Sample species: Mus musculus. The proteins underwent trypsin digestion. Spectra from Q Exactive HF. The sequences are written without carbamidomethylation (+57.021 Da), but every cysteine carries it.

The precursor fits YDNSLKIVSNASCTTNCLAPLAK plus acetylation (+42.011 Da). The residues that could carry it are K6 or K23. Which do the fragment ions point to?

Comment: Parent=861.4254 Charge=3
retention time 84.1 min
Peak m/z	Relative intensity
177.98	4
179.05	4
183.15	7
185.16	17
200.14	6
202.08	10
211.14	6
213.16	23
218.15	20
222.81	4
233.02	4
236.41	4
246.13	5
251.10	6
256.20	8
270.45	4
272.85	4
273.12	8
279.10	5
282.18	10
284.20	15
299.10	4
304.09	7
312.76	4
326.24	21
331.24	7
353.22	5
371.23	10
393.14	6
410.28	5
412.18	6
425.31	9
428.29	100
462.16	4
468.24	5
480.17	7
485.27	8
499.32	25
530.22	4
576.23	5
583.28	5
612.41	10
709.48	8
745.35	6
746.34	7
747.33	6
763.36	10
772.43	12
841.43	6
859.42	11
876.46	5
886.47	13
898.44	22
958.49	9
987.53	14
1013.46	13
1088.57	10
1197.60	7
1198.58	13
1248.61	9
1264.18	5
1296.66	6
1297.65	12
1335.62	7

YDNSLK[+42.0106]IVSNASCTTNCLAPLAK, modified at K6. The fragment evidence, y2 at 218.15, y4 at 428.29 and y5 at 499.32, agrees with K6 but not with K23.

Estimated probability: 99%
Peak annotations: 428.29 is y4, 499.32 is y5, 213.16 is int IV, 218.15 is y2, 185.16 is int IV-CO, 284.20 is int LK[+42.0106], 987.53 is y9, 886.47 is y8, 772.43 is y7, 859.42 is b7-NH3, 1088.57 is y10, 371.23 is int SLK[+42.0106], 202.08 is int NS, 612.41 is y6, 282.18 is int LAP, 763.36 is b6, 958.49 is b8-NH3, 1248.61 is y11, 256.20 is int LK[+42.0106]-CO, 485.27 is y9-H2O^2, 746.34 is b6-NH3, 1335.62 is y12, 331.24 is y3, 480.17 is b4, 183.15 is int PL-CO, 393.14 is b3, 200.14 is y2-H2O, 745.35 is b6-H2O, 211.14 is int PL, 251.10 is a2, 279.10 is b2, 876.46 is b7, 353.22 is int APLA, 576.23 is b5-NH3, 410.28 is y4-H2O, 462.16 is b4-H2O